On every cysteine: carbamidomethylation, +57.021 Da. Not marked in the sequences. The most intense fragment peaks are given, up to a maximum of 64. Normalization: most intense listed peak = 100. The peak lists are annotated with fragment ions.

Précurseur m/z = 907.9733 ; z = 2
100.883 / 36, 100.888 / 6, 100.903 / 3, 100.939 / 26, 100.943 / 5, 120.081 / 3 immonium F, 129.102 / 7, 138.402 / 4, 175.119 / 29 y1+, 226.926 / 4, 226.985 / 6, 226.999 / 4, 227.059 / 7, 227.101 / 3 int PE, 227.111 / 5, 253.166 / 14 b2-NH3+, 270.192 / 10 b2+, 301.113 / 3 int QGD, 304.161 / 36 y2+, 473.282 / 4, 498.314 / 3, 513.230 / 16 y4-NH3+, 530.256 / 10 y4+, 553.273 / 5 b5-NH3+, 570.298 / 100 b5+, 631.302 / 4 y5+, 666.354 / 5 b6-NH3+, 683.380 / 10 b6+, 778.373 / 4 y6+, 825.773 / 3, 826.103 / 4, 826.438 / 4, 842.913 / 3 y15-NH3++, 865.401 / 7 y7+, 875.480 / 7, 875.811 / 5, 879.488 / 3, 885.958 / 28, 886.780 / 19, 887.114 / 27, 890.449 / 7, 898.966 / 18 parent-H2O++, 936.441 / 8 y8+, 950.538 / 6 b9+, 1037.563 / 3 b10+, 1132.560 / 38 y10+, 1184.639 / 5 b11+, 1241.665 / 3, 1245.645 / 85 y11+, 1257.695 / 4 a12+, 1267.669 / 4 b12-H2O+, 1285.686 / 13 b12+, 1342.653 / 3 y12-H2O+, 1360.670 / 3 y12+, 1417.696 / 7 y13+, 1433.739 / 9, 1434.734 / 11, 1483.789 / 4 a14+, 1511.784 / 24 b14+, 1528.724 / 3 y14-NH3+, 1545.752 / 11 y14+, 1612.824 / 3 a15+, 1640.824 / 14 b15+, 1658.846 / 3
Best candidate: LRQGDLPVASFTPEER - 0.99
Mods: none | Precursor error: -0.1 ppm | Backbone bonds with an ion: 12 of 15 | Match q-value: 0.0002 | Protein: EPM2A-interacting protein 1 (EPM2AIP1, Q7L775) | Species: Homo sapiens

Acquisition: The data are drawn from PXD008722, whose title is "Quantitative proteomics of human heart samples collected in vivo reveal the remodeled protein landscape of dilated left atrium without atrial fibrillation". The sample material stems from Homo sapiens. Sample details: material: right atrium biopsy; clinical group: mitral valve regurgitation; fraction: 1. The digestion used trypsin. Spectra from Q Exactive, fragmentation method HCD.